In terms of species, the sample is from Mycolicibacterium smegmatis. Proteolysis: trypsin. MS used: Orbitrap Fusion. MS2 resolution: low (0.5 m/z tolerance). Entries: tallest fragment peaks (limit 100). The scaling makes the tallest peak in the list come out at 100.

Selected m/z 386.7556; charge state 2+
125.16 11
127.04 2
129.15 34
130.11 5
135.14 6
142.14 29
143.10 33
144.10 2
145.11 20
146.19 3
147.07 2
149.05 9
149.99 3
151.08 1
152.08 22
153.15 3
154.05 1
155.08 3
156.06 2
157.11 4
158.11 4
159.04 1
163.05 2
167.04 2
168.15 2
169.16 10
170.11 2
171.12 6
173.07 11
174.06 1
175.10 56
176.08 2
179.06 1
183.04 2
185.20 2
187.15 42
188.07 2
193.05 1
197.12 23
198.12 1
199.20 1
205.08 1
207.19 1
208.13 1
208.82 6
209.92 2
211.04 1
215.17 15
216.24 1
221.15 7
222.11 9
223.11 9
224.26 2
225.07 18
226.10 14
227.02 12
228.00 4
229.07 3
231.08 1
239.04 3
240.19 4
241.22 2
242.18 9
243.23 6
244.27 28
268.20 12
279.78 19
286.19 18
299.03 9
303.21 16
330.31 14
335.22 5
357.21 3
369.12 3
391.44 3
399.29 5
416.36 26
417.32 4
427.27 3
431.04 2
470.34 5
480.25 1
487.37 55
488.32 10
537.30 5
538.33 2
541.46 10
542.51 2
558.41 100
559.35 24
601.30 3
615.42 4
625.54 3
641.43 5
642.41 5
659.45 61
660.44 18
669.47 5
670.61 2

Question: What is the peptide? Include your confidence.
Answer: {"LTAALKR": "99%"}

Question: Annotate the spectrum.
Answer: y1-H2O 157.11, y1-NH3 158.11, y1 175.10, a2 187.15, b2-H2O 197.12, b2 215.17, y4++ 244.27, b3-H2O 268.20, y5++ 279.78, b3 286.19, y2 303.21, y6++ 330.31, b4 357.21, y3-NH3 399.29, y3 416.36, y3 13C 417.32, y4 487.37, y4 13C 488.32, y5 558.41, y5 13C 559.35, y6-H2O 641.43, y6-NH3 642.41, y6 659.45, y6 13C 660.44

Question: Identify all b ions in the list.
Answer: b2, b3 and b4.

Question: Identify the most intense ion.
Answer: The signal at m/z 558.41 corresponds to y5, namely the last 5 residues (AALKR), charge 1+.